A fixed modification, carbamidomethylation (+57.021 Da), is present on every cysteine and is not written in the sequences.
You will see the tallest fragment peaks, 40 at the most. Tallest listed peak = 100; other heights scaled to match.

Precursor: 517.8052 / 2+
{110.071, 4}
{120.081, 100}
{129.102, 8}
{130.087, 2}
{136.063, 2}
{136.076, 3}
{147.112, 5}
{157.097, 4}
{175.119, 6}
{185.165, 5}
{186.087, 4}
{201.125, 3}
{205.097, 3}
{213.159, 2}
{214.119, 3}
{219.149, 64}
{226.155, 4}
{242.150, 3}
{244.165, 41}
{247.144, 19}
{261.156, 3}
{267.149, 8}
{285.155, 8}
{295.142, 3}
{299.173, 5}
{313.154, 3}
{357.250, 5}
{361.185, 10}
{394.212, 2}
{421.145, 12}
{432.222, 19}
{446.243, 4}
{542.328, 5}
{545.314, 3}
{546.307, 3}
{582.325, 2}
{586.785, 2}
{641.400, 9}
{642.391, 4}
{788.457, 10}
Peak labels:
147.112 → y1 +K
244.165 → y2 +P
357.250 → y3 +L
542.328 → y5 +NA
641.400 → y6 +V
788.457 → y7 +F
247.144 → b2 +VF
394.212 → b3 +F
129.102 → y1-H2O
130.087 → y1-NH3
226.155 → y2-H2O
219.149 → a2
186.087 → internal NA
214.119 → internal VN
267.149 → internal FF-CO
285.155 → internal VNA
295.142 → internal FF
299.173 → internal NAL
361.185 → internal FVN
432.222 → internal FVNA
120.081 → imm(F)
Putative IDs:
1. VFFVNALPK [0.99]
Chemical formula: C52H79N11O11
Error: -0.2 ppm
Backbone bonds with an ion: 6 of 8
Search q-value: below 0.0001
Measured neutral mass: 1033.596 Da
Residues whose order the peaks leave open: V1-F2, N5-A6

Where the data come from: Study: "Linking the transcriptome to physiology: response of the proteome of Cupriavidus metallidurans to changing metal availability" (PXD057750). Organism: Cupriavidus metallidurans CH34. Digested with trypsin. MS instrument: Orbitrap Exploris 480 | fragmentation: HCD.